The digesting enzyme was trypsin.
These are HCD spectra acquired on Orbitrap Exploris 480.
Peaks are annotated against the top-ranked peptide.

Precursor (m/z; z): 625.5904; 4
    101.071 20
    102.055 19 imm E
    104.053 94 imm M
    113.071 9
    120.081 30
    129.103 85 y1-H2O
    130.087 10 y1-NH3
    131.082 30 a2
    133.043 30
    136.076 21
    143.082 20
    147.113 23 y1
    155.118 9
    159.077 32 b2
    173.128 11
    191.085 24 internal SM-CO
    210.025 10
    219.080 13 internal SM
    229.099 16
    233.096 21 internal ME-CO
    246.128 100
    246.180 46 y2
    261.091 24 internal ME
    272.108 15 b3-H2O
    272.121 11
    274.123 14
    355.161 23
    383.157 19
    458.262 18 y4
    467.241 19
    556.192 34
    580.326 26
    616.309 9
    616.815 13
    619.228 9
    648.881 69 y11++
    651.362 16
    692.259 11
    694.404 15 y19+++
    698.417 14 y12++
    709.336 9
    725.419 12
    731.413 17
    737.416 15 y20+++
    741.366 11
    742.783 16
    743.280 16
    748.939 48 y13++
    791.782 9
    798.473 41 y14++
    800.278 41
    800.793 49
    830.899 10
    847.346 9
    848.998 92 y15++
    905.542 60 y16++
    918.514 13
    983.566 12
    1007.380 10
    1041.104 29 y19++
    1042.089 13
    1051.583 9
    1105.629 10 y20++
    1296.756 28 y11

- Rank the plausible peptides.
  ASMEN[Deamidated]GVLTVTVPKEEVKKPDVK
Conf.: probable, 95%

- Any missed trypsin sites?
  After K14 and K18; 2 in total.